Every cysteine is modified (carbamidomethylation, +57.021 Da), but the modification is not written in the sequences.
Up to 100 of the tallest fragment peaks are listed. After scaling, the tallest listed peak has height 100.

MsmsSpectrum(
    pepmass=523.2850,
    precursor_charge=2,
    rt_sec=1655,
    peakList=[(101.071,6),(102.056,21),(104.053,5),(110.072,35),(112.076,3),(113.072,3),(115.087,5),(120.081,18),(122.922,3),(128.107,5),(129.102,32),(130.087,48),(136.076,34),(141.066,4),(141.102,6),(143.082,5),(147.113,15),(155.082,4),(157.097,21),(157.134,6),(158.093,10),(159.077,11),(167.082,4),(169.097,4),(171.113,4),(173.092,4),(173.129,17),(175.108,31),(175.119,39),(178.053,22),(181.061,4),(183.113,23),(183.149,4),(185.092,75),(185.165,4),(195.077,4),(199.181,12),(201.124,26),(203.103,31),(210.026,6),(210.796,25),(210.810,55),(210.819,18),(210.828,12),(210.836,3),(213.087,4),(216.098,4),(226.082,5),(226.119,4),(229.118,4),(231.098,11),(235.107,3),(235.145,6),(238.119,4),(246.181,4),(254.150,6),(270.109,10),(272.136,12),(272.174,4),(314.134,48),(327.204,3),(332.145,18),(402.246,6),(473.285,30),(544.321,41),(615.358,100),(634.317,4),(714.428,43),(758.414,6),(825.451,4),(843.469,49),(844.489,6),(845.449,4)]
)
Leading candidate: TTEVAAALNR
Posterior probability: 99%
Other possibilities: -
Elemental formula: C43H76N14O16
Monoisotopic mass: 1044.5564 Da
Share of listed intensity explained: 53%
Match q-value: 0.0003
Residues whose order the peaks leave open: L8-N9
Fragment assignments:
* 102.056 = immonium E
* 115.087 = internal AA-CO
* 143.082 = internal AA
* 158.093 = y(1)-NH3
* 171.113 = internal VA
* 175.108 = a(2)
* 175.119 = y(1)
* 185.092 = b(2)-H2O
* 201.124 = internal EV-CO
* 203.103 = b(2)
* 213.087 = internal TE-H2O
* 229.118 = internal EV
* 231.098 = internal TE
* 272.136 = y(2)-NH3
* 314.134 = b(3)-H2O
* 327.204 = internal AAAL
* 332.145 = b(3)
* 402.246 = y(3)
* 473.285 = y(4)
* 544.321 = y(5)
* 615.358 = y(6)
* 714.428 = y(7)
* 825.451 = y(8)-H2O
* 843.469 = y(8)

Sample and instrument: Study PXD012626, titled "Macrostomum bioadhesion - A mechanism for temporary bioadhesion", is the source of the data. The sample analysed here came from Macrostomum lignano. The sample: strain: DV1; material: tail tissue; extract: deglycosylated. Digestion was done with trypsin. These are HCD spectra acquired on Q Exactive.